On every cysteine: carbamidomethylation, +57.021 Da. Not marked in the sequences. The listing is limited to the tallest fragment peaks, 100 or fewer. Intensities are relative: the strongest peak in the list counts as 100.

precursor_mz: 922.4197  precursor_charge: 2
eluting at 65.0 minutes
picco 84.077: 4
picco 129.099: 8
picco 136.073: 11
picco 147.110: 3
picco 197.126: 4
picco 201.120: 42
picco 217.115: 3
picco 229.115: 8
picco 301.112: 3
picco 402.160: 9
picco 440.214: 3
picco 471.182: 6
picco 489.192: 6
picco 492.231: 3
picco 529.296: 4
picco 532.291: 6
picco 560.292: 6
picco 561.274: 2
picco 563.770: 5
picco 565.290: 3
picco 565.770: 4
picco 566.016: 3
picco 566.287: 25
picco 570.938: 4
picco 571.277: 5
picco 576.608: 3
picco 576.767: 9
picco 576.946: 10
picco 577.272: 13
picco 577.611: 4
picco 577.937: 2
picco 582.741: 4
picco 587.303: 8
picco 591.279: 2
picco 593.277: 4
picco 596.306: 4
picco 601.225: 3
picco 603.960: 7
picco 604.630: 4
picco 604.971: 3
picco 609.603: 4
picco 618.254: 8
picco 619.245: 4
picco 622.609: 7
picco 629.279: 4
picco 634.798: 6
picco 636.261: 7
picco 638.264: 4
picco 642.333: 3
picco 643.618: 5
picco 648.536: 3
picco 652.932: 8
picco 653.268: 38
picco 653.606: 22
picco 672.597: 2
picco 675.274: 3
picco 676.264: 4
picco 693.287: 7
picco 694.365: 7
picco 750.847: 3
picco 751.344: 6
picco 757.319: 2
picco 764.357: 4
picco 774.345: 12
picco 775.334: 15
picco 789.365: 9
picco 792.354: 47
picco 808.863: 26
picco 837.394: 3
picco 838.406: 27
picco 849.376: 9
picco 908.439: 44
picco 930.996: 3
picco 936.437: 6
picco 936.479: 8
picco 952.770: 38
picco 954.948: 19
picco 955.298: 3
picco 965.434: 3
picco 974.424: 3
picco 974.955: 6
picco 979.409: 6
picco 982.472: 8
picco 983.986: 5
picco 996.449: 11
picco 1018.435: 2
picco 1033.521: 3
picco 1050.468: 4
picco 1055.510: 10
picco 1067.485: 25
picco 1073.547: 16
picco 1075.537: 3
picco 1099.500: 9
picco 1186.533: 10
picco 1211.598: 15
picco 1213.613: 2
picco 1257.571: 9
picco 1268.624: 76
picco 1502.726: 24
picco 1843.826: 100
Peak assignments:
- 136.073: imm Y
- 201.120: a(2)
- 229.115: b(2)
- 587.303: y(4)
- 629.279: y(10)^2+
- 750.847: y(13)^2+
- 789.365: y(6)
- 936.437: y(7)
- 1099.500: y(8)
- 1186.533: y(9)
- 1257.571: y(10)
- 1843.826: precursor
Leading candidate: DIDGSVASYFSDHFQR - 0.90
PTMs: none
Formula: C81H114N22O28
Precursor mass error: +4.1 ppm
Explained intensity: 21%
Cleavages seen: 8 of 15
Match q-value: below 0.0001
Observed mass: 1842.825 Da

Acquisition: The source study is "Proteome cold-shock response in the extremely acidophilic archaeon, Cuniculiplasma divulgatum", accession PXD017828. Sample species: Cuniculiplasma divulgatum. The sample: strain: S5 (JCM 30642T); material: cells; medium: modified DSMZ medium 88. Digested with trypsin.